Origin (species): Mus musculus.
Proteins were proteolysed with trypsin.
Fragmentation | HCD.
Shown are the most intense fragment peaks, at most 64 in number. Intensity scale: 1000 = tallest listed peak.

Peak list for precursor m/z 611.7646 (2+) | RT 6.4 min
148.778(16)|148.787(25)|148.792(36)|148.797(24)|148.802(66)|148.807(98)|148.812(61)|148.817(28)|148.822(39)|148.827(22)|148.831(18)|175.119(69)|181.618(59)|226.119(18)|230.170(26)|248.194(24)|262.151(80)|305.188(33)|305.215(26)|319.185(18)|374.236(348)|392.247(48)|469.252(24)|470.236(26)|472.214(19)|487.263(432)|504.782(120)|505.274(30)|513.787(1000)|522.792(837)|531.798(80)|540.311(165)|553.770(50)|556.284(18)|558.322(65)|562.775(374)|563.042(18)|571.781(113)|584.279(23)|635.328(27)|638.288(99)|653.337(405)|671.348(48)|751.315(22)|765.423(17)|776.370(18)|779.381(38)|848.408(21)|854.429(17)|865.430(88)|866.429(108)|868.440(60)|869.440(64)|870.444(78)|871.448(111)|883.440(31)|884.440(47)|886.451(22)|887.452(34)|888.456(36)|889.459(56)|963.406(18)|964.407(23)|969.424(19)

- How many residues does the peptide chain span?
  It contains 7 residues.

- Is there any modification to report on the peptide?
  Yes; a TMTpro tag on the N-terminus, phosphorylation on S1 and phosphorylation on S3.

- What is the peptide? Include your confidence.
  (+304.21)-S(+79.97)PS(+79.97)PQSR (0.99)

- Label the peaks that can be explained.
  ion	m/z
y_1	175.119
y_2	262.151
y_4	487.263
y_6	751.315
b_1	472.214
y_4-H2O	469.252
y_4-NH3	470.236
y_5-H3PO4	556.284
y_6-H3PO4	653.337
b_3-H3PO4	638.288
precursor-H3PO4++	562.775
cleaved tag	305.215

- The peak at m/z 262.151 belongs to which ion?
  m/z 262.151 = y_2; the last 2 residues (SR), charge 1+.

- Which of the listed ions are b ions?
  b1.

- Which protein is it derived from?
  Phosphatidylinositol 4,5-bisphosphate 5-phosphatase A (Inpp5j, P59644), residues 909 to 915.